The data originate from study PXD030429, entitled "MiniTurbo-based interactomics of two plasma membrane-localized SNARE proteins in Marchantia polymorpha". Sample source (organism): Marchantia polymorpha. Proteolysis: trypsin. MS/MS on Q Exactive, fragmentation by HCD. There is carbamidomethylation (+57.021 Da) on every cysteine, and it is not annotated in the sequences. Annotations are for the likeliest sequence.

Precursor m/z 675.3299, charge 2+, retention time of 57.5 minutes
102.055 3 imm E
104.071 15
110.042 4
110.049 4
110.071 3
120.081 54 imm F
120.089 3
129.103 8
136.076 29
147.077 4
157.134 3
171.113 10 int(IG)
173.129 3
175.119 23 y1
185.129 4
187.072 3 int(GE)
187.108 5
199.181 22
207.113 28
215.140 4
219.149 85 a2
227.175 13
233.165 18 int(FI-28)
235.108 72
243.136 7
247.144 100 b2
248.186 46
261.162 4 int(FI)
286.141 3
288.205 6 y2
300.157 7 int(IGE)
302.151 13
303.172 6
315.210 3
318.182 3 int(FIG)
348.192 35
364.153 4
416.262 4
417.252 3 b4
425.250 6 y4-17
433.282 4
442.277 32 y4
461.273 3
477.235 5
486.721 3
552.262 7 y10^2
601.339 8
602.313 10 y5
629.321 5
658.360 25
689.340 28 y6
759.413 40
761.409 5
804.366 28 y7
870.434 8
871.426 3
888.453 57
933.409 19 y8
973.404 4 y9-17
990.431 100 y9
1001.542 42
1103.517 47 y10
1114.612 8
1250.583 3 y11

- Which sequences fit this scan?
  VFIGEDSCPGIR
How sure: confident